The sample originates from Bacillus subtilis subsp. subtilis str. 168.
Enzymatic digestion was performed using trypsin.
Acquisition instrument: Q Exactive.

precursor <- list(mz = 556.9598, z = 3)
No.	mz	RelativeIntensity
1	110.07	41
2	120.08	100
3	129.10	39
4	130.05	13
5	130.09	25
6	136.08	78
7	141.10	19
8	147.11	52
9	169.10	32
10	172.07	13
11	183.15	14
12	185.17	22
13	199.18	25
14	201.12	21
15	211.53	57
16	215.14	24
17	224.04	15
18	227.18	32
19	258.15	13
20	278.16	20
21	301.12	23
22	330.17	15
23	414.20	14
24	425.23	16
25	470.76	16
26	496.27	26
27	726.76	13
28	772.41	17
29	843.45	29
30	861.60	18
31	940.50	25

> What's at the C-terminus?
K (lysine).

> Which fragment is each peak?
147.11: y1 | 278.16: y2 | 425.23: y3 | 496.27: y4 | 772.41: y6 | 843.45: y7 | 940.50: y8 | 470.76: y8^2+ | 172.07: b2 | 301.12: b3 | 414.20: b4 | 129.10: y1-18 | 130.09: y1-17 | 141.10: internal-PA-28 | 169.10: internal-PA | 199.18: internal-LL-28 | 215.14: internal-LT | 227.18: internal-LL | 120.08: imm F | 136.08: imm Y

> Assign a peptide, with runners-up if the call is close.
NGELLTTPAYLAFMK (0.99)

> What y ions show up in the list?
y1, y2, y3, y4, y6, y7 and y8.

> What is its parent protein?
2-dehydropantoate 2-reductase (panE, O34661), residues 197 to 211.

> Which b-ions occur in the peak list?
b2, b3 and b4.

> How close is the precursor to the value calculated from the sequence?
Theory gives m/z 556.9604; the error is then -1.0 ppm.